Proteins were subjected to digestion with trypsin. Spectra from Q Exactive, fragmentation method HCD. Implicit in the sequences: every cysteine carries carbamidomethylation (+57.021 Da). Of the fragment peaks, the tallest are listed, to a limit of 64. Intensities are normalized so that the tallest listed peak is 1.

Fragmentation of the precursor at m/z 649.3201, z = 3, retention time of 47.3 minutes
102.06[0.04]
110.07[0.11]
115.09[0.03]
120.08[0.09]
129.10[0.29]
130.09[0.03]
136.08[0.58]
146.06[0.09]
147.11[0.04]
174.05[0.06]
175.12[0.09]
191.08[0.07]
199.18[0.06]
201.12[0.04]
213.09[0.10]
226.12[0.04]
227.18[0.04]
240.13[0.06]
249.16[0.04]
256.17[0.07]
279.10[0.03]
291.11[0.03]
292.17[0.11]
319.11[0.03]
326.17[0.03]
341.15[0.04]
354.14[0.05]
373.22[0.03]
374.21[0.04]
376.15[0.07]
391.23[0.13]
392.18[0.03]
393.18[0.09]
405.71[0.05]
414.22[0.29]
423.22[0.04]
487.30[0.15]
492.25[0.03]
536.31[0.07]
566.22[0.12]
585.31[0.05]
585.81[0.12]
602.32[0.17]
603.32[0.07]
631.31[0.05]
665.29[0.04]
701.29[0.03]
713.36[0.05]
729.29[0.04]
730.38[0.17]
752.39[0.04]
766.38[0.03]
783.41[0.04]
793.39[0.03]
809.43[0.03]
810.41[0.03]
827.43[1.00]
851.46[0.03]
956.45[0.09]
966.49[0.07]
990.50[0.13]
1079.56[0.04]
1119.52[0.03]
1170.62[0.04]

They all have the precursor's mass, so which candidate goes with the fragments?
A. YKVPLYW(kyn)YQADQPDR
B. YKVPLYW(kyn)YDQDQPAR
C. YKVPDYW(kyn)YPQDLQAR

The answer is YKVPDYW(kyn)YPQDLQAR, option C. Looking at matched b and y ions, we get 3 for A, 3 for B and 14 for C.

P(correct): 90%
Peaks accounted for: y(7) at 827.43; Y immonium at 136.08; y(7)++ at 414.22; y(6) at 730.38; y(5) at 602.32; y(4) at 487.30; y(8) at 990.50; b(3) at 391.23; PDYW(kyn) internal at 566.22; b(2) at 292.17; PD internal at 213.09; b(7) at 956.45; y(1) at 175.12; b(5) at 603.32; PDY internal at 376.15; y(7)-NH3++ at 405.71; y(6)-NH3 at 713.36; YW(kyn) internal at 354.14; PDYW(kyn)Y internal at 729.29; PQ internal at 226.12; y(3) at 374.21; PQD internal at 341.15; b(8) at 1119.52; y(7)-NH3 at 810.41; b(6) at 766.38; DY internal at 279.10; b(3)-H2O at 373.22; y(7)-H2O at 809.43